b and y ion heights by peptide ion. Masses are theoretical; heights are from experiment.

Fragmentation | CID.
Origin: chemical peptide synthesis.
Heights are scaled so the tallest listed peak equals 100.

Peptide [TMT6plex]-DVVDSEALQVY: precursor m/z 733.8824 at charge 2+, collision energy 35
281.150 17 y2
409.208 11 y3
444.266 11 b2
522.292 11 y4
543.334 22 b3
593.329 100 y5
658.361 6 b4
874.436 17 b6
945.473 28 b7
1023.499 6 y9
1058.557 39 b8
1186.615 39 b9

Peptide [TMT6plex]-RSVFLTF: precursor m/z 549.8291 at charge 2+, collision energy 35
166.086 6 y1
267.134 21 y2
360.224 18 b4(2+)
380.218 2 y3
386.271 3 b1
416.766 42 b5(2+)
467.290 100 b6(2+)
473.303 7 b2
527.286 9 y4
572.372 5 b3
719.440 13 b4
832.524 33 b5
933.572 6 b6

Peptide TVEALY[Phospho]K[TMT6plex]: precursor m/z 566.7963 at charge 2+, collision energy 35
201.123 15 b2
330.166 16 b3
376.276 53 y1
401.203 23 b4
402.217 26 y4(2+)
466.738 93 y5(2+)
514.287 25 b5
516.272 4 y6(2+)
619.305 100 y2
732.389 48 y3
757.317 17 b6
803.427 52 y4
932.469 8 y5

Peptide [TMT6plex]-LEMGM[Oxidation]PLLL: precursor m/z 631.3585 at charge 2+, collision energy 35
245.186 7 y2
455.323 68 y4
603.337 5 b3
807.394 100 b5
1017.531 37 b7

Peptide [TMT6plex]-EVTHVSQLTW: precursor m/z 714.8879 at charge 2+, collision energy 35
306.145 6 y2
359.213 3 b1
398.232 9 b5(2+)
419.229 3 y3
441.748 7 b6(2+)
458.281 4 b2
505.777 59 b7(2+)
547.287 4 y4
559.329 7 b3
562.319 100 b8(2+)
612.843 57 b9(2+)
634.320 6 y5
696.388 26 b4
795.456 32 b5
870.447 3 y7
882.488 10 b6
971.495 1 y8
1010.547 7 b7
1123.631 7 b8

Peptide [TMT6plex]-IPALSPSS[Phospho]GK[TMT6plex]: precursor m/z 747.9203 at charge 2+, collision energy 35
343.254 100 b1
376.276 31 y1
392.694 1 y5(2+)
433.297 35 y2
492.752 2 y7(2+)
511.344 6 b3
528.270 15 y8(2+)
576.797 8 y9(2+)
600.296 7 y3
624.428 32 b4
687.328 11 y4
711.460 37 b5
784.380 14 y5
808.513 4 b6
871.412 15 y6
895.545 3 b7
984.496 10 y7
1055.534 32 y8
1119.565 6 b9
1152.586 70 y9

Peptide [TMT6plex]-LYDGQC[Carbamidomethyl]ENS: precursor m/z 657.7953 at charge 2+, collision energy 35
220.093 12 y2
343.254 15 b1
349.135 7 y3
506.318 33 b2
509.166 32 y4
621.345 41 b3
678.366 7 b4
694.246 8 y6
806.425 100 b5
809.273 12 y7
966.455 53 b6
972.336 4 y8
1095.498 78 b7

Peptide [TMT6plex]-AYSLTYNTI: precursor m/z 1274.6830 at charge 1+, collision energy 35
464.271 43 b2
551.303 47 b3
664.387 63 b4
765.434 100 b5
928.498 43 b6
1042.541 70 b7
1143.588 43 b8